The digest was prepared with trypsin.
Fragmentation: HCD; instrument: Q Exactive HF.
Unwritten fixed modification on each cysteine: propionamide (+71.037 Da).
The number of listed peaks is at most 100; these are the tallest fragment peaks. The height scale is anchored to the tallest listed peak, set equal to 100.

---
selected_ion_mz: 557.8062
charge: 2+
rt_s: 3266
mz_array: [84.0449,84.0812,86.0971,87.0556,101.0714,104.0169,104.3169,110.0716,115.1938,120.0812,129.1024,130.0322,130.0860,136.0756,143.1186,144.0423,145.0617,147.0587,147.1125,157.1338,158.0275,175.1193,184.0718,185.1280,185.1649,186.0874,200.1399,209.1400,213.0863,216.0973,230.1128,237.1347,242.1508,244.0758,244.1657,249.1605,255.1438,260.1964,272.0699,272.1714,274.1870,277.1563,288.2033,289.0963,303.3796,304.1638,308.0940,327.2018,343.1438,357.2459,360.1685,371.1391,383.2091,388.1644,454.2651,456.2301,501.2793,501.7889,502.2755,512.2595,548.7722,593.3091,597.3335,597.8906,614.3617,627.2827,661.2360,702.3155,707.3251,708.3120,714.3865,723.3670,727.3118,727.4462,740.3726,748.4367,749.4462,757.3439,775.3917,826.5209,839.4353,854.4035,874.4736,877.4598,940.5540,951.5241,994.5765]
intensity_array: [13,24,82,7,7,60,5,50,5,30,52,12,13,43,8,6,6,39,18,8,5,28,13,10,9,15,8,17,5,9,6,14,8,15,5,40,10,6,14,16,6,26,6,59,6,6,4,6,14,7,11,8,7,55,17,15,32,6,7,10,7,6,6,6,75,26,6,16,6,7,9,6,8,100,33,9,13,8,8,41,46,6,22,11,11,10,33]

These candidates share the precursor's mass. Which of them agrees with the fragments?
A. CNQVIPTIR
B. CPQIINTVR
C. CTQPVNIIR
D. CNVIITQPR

Answer: D
The b and y ions that match come to 5 for A, 4 for B, 3 for C and 9 for D.

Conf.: 0.99
Ion assignments:
727.45,y6
86.10,imm(L/I)
614.36,y5
289.10,b2
388.16,b3
826.52,y7
147.06,a1
501.28,y4
175.12,y1
272.17,y2
272.07,b2-NH3
84.04,imm(Q-NH3)
940.55,y8
360.17,a3
255.14,y2-NH3
371.14,b3-NH3
101.07,imm(Q)
87.06,imm(N)
597.33,y5-NH3
327.20,int. NVI